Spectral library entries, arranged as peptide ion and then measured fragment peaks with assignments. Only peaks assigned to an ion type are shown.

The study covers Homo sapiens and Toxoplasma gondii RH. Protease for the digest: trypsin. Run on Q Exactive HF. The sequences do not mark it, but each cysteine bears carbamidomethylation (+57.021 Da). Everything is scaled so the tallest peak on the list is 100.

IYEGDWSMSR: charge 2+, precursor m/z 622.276
136.076 = 11 "imm Y"
159.092 = 2 "imm W"
175.119 = 16 "y1"
249.160 = 11 "a2"
265.119 = 4 "int YE-CO"
277.155 = 3 "b2"
293.113 = 4 "int YE"
350.137 = 2 "int YEG"
393.188 = 4 "y3"
463.199 = 2 "y4-NH3"
480.224 = 7 "y4"
666.304 = 46 "y5"
838.353 = 57 "y7"
949.388 = 21 "y8-H2O"
967.395 = 100 "y8"
1130.452 = 54 "y9"
P(correct): 99%

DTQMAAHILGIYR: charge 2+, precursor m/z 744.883
136.076 = 11 "imm Y"
175.120 = 13 "y1"
508.291 = 12 "y4"
621.370 = 25 "y5"
734.466 = 43 "y6"
871.516 = 75 "y7"
942.557 = 77 "y8"
1013.594 = 100 "y9"
1144.619 = 85 "y10"
P(correct): 90%

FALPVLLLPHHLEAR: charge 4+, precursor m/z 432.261
110.072 = 3 "imm H"
120.081 = 9 "imm F"
169.134 = 5 "int PV-CO"
175.119 = 3 "y1"
191.118 = 3 "a2"
197.129 = 4 "int PV"
207.125 = 2 "int PH-CO"
211.144 = 2 "int LP"
219.113 = 4 "b2"
227.176 = 4 "int LL"
235.120 = 11 "int PH"
246.156 = 9 "y2"
251.151 = 2 "int HL"
310.213 = 6 "int LPV"
313.175 = 12 "y5^2"
332.197 = 5 "b3"
381.705 = 30 "y6^2"
421.222 = 3 "y7-H2O^2"
423.295 = 4 "int LPVL"
430.231 = 38 "y7^2"
486.774 = 5 "y8^2"
488.284 = 27 "y4"
528.317 = 14 "b5"
599.853 = 7 "y10^2"
625.344 = 85 "y5"
641.398 = 9 "b6"
762.401 = 28 "y6"
859.457 = 100 "y7"
P(correct): 99%